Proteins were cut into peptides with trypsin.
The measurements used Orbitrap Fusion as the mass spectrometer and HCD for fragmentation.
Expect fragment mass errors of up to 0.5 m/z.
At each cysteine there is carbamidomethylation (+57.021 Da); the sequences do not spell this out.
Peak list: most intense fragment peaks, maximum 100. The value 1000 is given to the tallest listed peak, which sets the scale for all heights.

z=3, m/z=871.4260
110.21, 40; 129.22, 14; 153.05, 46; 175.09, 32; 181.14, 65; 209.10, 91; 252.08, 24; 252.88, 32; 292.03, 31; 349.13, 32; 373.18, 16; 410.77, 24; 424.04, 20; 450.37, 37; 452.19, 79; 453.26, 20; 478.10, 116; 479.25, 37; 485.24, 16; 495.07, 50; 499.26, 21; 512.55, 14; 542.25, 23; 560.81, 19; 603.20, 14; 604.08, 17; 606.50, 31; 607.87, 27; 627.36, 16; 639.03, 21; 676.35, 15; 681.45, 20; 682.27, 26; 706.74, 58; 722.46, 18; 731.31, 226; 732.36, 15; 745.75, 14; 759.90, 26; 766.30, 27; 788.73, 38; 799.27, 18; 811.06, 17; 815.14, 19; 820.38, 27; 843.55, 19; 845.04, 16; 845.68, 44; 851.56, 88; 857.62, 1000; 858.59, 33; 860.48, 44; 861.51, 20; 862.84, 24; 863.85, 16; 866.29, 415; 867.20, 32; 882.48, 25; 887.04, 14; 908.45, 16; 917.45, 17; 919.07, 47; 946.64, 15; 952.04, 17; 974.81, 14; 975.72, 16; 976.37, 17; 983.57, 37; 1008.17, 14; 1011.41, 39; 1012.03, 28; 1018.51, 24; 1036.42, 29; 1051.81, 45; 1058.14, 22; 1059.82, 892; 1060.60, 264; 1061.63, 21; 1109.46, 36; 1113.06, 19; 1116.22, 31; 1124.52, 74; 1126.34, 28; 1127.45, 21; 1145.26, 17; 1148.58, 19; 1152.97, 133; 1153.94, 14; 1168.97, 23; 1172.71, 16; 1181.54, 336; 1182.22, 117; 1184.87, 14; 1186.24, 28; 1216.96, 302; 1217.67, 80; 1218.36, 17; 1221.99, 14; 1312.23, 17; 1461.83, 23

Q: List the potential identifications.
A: [+43.0058]-HAGGEPANFLDVGGGASPDRVATAFR [highly likely, 85%]; another sequence or form [less likely, 15%]

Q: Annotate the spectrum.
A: [(1059.82, "y21++"), (1181.54, "y24++"), (1216.96, "y25++"), (731.31, "y15++"), (1152.97, "y23++"), (478.10, "b5-NH3+"), (181.14, "b1+"), (495.07, "b5+"), (153.05, "a1+"), (110.21, "immonium H"), (788.73, "y16++"), (479.25, "b5-NH3+ isotope"), (175.09, "y1+"), (820.38, "y7+"), (252.08, "b2+"), (410.77, "y7++")]

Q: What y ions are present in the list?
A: y1, y7, y15, y16, y21, y23, y24 and y25.

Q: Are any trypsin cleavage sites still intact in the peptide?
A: Missed sites: 1, after R20.